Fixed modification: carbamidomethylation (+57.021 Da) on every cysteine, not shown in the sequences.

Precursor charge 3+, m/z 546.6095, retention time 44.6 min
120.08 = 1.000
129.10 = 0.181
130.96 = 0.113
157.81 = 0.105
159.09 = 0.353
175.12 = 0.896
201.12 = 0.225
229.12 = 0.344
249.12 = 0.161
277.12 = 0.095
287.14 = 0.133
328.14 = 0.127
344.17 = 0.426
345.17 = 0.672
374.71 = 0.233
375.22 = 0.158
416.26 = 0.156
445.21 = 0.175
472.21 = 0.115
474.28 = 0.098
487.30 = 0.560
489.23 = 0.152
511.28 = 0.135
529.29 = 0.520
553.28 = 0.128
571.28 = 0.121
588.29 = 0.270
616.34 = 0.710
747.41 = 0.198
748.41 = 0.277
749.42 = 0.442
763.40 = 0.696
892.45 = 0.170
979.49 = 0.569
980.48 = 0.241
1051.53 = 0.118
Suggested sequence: TTATNVASEFEAQIR
Chance of being right: 99%
Precursor error: +0.6 ppm
Explained intensity: 50%
Cleavages seen: 9 of 14
Neutral mass: 1636.807 Da
Order not fixed by the main ion series: T1-N5, Q13-I14
Ion assignments: 120.08 = imm(F), 175.12 = y1, 616.34 = y5, 763.40 = y6, 979.49 = y8, 487.30 = y4, 588.29 = b6, 892.45 = y7, 249.12 = EF-CO internal, 416.26 = y3, 489.23 = b5, 287.14 = ATN internal, 277.12 = EF internal

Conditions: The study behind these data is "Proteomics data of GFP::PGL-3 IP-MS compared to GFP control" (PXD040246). The biological material was derived from Caenorhabditis elegans. Experimental condition: material: embryos; treatment: heat stress (26 °C); extract: GFP-Trap immunoprecipitation. Proteins were digested with trypsin. How were the spectra acquired? On Orbitrap Exploris 480, using HCD.